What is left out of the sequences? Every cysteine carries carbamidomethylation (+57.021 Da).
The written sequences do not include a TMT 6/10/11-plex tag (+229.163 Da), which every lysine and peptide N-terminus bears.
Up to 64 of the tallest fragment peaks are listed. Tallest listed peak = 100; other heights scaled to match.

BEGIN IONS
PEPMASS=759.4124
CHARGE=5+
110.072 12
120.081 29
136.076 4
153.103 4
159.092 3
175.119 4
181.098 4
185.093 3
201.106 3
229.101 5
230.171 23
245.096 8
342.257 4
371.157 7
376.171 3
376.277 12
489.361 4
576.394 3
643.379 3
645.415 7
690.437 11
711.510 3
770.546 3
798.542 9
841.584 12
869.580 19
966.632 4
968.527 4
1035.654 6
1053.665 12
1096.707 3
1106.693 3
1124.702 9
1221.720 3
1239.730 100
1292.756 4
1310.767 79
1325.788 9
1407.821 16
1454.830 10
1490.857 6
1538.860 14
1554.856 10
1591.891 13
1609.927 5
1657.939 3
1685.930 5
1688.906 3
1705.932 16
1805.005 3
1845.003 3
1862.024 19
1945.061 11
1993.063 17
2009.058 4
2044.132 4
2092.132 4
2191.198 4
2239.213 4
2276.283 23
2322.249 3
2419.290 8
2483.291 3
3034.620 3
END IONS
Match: RVIISAPSADAPMFVM[Oxidation]GVNHEKYDNSLK
Est. probability: 55%
Not ruled out: RVIISAPSADAPM[Oxidation]FVMGVNHEKYDNSLK 40%
Organism: Homo sapiens
Observed mass: 3792.026 Da
Annotation, assuming the first: y1 (376.277) | y2 (489.361) | y3 (576.394) | y4 (690.437) | y6 (968.527) | y7 (1325.788) | y8 (1454.830) | y9 (1591.891) | y10 (1705.932) | y11 (1805.005) | y12 (1862.024) | y13 (2009.058) | y17 (2483.291) | b4 (711.510) | b5 (798.542) | b6 (869.580) | b7 (966.632) | b8 (1053.665) | b9 (1124.702) | b10 (1239.730) | b11 (1310.767) | b12 (1407.821) | b13 (1538.860) | b14 (1685.930) | y10-NH3 (1688.906) | y12-NH3 (1845.003) | y13-CH4SO (1945.061) | y14-CH4SO (2044.132) | y15-CH4SO (2191.198) | y16-CH4SO (2322.249) | y17-CH4SO (2419.290) | b8-H2O (1035.654) | b9-H2O (1106.693) | b10-H2O (1221.720) | b11-H2O (1292.756) | a5 (770.546) | a6 (841.584) | a9 (1096.707) | a14 (1657.939) | internal PS (185.093) | internal PM-CO (201.106) | internal PM (229.101) | internal PSAD (371.157) | internal PMF (376.171) | imm H (110.072) | imm F (120.081) | imm Y (136.076) | whole tag (230.171)

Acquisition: The specimen is from Homo sapiens. The proteins had been digested by trypsin. The peptides were measured on Q Exactive HF-X. Fragment peaks have been charge-reduced to 1+ wherever their charge could be determined.